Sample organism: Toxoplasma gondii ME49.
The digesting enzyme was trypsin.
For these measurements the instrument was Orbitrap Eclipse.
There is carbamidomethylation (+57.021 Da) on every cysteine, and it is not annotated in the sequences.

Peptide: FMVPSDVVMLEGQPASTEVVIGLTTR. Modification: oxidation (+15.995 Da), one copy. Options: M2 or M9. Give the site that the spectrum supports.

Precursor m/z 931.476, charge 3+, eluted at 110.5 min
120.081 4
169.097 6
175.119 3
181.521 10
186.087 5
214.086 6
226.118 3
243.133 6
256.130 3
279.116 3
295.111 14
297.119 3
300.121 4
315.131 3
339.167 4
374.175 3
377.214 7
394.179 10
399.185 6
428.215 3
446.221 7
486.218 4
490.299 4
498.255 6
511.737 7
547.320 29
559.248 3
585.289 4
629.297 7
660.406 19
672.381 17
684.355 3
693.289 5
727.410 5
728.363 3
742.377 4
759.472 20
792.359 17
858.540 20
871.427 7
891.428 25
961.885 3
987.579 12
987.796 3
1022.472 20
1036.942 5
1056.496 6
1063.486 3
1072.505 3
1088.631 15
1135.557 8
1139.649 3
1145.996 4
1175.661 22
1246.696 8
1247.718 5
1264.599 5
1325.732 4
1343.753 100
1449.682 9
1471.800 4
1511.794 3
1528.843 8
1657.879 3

The fragment evidence, b2 at 295.111, b7 at 792.359 and b8 at 891.428, agrees with M2 but not with M9. Result: site M2, FM(ox)VPSDVVMLEGQPASTEVVIGLTTR.

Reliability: secure, 99%
Peak assignments:
1343.753: y13
547.320: y5
891.428: b8
1175.661: y11
858.540: y8
1022.472: b9
759.472: y7
660.406: y6
672.381: y13 2+
792.359: b7
1088.631: y10
295.111: b2
987.579: y9
394.179: b3
1449.682: b13
1528.843: y15
1246.696: y12
1135.557: b10
377.214: y3
629.297: b6-CH4SO
399.185: int VPSD
169.097: int PA
243.133: int LE
498.255: int PSDVV
693.289: b6
186.087: int GQ
1264.599: b11
727.410: y14-H2O 2+
120.081: F immonium
1325.732: y13-H2O
585.289: int PASTEV
1471.800: y14
490.299: y4
300.121: int PSD
486.218: int PASTE
1657.879: y16
315.131: int EGQ
728.363: b7-CH4SO
374.175: int MLE
428.215: int LEGQ
1511.794: y15-NH3
226.118: int QP
256.130: int PAS
297.119: int EGQ-H2O
175.119: y1